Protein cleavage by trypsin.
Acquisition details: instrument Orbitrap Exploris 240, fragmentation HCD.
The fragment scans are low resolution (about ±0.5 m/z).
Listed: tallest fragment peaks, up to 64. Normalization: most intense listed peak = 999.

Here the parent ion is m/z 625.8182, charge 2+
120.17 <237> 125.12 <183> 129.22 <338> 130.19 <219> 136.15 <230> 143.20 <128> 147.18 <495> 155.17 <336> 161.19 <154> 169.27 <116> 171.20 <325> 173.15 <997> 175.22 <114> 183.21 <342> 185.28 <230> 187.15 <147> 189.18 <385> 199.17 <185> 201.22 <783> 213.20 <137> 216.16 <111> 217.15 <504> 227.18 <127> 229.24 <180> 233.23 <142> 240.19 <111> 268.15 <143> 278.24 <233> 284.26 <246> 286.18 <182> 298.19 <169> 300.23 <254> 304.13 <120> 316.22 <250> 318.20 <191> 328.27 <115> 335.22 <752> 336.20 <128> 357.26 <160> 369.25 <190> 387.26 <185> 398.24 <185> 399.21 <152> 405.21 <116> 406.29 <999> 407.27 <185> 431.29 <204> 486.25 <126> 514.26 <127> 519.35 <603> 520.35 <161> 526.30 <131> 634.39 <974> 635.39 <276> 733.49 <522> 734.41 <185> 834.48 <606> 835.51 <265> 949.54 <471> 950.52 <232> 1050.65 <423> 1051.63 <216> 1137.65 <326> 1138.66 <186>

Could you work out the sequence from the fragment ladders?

The precursor at m/z 625.8182, charge 2+, has a neutral mass of 1249.622 Da.

From a start of water plus a proton (19.018), the y ions read from the C-terminal end:
y1 147.18: +128.16 = K/Q
y2 278.24: +131.06 = M
y3 335.22: +56.98 = G
y4 406.29: +71.07 = A
y5 519.35: +113.06 = L/I
y6 634.39: +115.04 = D
y7 733.49: +99.10 = V
y8 834.48: +100.99 = T
y9 949.54: +115.06 = D
y10 1050.65: +101.11 = T
y11 1137.65: +87.00 = S
Last y -> MH+ (whole peptide): 112.98 = L/I

Sequence matched: LSTDTVDIAGMK (theoretical mass 1249.622 Da). The masses do not tell L from I or K from Q, so that choice is not read from the ladders.

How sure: high, 99%
Identified fragments: y1-H2O (129.22), y1 (147.18), a2 (173.15), b2-H2O (183.21), b2 (201.22), y2 (278.24), b3-H2O (284.26), y3 (335.22), y4 (406.29), y4 isotope (407.27), y5 (519.35), y5 isotope (520.35), y6 (634.39), y6 isotope (635.39), y7 (733.49), y7 isotope (734.41), y8 (834.48), y8 isotope (835.51), y9 (949.54), y9 isotope (950.52), y10 (1050.65), y10 isotope (1051.63), y11 (1137.65), y11 isotope (1138.66)